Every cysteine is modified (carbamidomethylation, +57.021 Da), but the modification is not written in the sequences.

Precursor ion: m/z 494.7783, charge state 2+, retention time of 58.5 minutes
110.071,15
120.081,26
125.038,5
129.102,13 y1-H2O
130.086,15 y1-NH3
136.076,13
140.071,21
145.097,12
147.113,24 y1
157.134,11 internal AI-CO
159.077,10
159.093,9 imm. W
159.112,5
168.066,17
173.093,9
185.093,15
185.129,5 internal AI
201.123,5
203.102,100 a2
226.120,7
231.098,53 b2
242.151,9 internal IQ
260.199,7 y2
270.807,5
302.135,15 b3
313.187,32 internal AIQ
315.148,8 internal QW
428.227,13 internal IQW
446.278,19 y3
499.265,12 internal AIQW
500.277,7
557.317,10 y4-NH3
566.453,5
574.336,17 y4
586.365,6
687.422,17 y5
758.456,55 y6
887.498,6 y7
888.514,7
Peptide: TEAIQWIK
Confidence: high, 99%
Also possible: n/a
Chemical formula: C46H73N11O13
Calculated monoisotopic mass: 987.5389 Da
Error: +3.1 ppm
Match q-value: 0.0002
Organism: Homo sapiens
Order not fixed by the main ion series: none

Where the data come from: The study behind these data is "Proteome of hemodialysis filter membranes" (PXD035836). The sample analysed here came from Homo sapiens. Recorded for this sample: material: hemodialysis membrane eluate; clinical group: end stage renal disease; treatment: hemodialysis; extract: chaotropic buffer elution; time: day 9; method: Orbitrap Exploris 480 with FAIMS. Protein digestion was performed with trypsin. Peptides were fragmented with HCD.